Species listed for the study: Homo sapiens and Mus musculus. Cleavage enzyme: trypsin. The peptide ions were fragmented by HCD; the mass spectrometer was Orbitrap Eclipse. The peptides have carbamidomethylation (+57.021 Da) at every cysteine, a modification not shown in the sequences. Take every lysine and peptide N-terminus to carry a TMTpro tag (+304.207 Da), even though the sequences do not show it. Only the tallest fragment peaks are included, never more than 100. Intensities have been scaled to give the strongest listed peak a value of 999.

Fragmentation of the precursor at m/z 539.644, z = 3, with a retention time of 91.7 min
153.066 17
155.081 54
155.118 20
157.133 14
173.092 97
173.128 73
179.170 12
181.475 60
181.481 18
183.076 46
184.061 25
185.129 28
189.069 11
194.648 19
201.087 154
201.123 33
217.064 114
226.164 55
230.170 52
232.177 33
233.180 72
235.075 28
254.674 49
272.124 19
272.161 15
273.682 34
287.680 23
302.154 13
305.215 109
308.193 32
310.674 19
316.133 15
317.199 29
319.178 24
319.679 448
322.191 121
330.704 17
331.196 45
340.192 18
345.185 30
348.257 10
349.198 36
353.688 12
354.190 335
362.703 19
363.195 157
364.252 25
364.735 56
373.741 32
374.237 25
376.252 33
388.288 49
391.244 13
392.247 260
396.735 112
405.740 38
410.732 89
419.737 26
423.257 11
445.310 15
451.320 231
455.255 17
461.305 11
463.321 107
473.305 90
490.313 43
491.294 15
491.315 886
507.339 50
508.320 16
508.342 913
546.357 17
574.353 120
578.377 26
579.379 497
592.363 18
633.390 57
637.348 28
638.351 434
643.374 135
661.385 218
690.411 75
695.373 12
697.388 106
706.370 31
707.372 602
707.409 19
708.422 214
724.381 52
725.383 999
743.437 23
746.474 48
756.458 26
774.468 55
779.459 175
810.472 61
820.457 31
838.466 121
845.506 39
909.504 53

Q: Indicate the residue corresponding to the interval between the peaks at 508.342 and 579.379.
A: The gap amounts to 71.037; the matching residue is alanine (A) at residue mass 71.037.

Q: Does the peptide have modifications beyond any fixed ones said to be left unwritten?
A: Yes (oxidation on M3).

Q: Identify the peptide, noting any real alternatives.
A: SVM[Oxidation]SLAEAGK [confident, 99%]

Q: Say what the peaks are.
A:
725.383  b_4
508.342  y_2
491.315  b_2
707.372  b_4-H2O
579.379  y_3
638.351  b_3
392.247  b_1
451.320  y_1
661.385  b_4-CH4SO
708.422  y_4
779.459  y_5
201.087  internal AE
838.466  b_5
574.353  b_3-CH4SO
217.064  internal M[Oxidation]S-H2O
305.215  intact tag
463.321  a_2
697.388  a_4
173.092  internal AE-CO
473.305  b_2-H2O
690.411  y_4-H2O
173.128  internal SL-CO
810.472  a_5
226.164  y_1 2+
774.468  b_5-CH4SO
909.504  b_6
254.674  y_2 2+
183.076  internal AE-H2O
845.506  b_6-CH4SO
201.123  internal SL
820.457  b_5-H2O
185.129  internal LA
235.075  internal M[Oxidation]S
364.252  a_1
272.124  internal AEA
272.161  internal SLA
157.133  internal LA-CO

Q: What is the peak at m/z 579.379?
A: Peak at m/z 579.379, assigned y_3: the last 3 residues (AGK), charge 1+.

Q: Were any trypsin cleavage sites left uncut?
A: No missed cleavages.

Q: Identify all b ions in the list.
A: b1, b2, b3, b4, b5 and b6.

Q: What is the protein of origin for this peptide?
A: Calretinin (CALB2, P22676, Homo sapiens), residues 246 to 255; the same sequence is also encoded elsewhere (other genes: 1).